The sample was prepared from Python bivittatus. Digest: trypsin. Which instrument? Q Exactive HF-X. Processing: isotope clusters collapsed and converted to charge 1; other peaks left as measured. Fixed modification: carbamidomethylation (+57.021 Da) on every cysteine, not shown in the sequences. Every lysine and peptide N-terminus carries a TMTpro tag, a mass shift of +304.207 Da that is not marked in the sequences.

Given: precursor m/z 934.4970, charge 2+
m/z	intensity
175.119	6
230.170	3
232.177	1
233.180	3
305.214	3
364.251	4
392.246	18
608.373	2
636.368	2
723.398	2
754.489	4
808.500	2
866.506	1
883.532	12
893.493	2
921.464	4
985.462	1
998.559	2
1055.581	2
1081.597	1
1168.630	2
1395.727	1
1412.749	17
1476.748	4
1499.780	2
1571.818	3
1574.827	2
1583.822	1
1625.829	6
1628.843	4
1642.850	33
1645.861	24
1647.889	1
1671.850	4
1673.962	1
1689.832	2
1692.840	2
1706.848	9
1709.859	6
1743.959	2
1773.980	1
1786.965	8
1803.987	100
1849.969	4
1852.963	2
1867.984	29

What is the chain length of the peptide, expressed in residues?
Its length is 10 residues.

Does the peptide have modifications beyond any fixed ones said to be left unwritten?
Yes. Present: oxidation on M5.

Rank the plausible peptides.
SPFSM(ox)DEFKR
Assignment confidence: 99%

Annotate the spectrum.
mz,ion
175.119,y1
754.489,y3
883.532,y4
998.559,y5
1476.748,y9
392.246,b1
636.368,b3
723.398,b4
985.462,b6
866.506,y4-NH3
1081.597,y6-CH4SO
1168.630,y7-CH4SO
1412.749,y9-CH4SO
921.464,b6-CH4SO
364.251,a1
608.373,a3
1867.984,precursor
305.214,cleaved tag

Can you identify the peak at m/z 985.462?
Peak m/z 985.462 -> b6: the first 6 residues (SPFSMD), charge 1+.

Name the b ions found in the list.
b1, b3, b4 and b6.

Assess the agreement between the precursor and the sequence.
The computed m/z is 934.4970; the error is therefore 0.0 ppm.

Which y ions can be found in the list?
y1, y3, y4, y5 and y9.